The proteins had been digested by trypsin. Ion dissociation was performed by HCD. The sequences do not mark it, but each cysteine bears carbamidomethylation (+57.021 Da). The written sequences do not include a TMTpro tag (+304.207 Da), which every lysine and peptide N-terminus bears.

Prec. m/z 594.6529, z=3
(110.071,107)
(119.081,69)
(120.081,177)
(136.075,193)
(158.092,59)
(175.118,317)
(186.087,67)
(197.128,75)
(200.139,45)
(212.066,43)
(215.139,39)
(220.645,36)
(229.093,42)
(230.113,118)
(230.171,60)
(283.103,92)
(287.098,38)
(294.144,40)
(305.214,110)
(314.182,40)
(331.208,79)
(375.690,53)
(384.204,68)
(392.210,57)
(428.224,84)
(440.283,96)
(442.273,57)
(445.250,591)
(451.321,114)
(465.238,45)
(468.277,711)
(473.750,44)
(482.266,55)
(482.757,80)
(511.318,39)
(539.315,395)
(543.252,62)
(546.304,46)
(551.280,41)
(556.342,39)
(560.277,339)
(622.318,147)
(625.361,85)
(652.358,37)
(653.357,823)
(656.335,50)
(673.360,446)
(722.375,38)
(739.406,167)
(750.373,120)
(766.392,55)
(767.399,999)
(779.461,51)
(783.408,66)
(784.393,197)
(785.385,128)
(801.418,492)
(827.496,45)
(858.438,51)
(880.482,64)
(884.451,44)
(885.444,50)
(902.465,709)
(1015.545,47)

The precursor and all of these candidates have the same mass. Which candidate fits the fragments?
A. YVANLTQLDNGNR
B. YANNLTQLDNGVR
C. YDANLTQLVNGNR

It is B, YANNLTQLDNGVR. Number of matched b and y ions: 2 for A, 14 for B and 2 for C.

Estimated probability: 99%
Labelled peaks: 136.075 is Y immonium | 158.092 is y1-NH3 | 175.118 is y1 | 186.087 is int AN | 197.128 is int LT-H2O | 215.139 is int LT | 229.093 is int NN | 230.113 is int TQ | 287.098 is int DNG | 305.214 is tag ion | 314.182 is y3-NH3 | 331.208 is y3 | 392.210 is y7-H2O^2 | 428.224 is y4-NH3 | 440.283 is a1 | 445.250 is y4 | 468.277 is b1 | 511.318 is a2 | 539.315 is b2 | 543.252 is y5-NH3 | 560.277 is y5 | 622.318 is y11^2 | 625.361 is a3 | 653.357 is b3 | 656.335 is y6-NH3 | 673.360 is y6 | 739.406 is a4 | 750.373 is b4-NH3 | 767.399 is b4 | 783.408 is y7-H2O | 784.393 is y7-NH3 | 801.418 is y7 | 880.482 is b5 | 884.451 is y8-H2O | 885.444 is y8-NH3 | 902.465 is y8 | 1015.545 is y9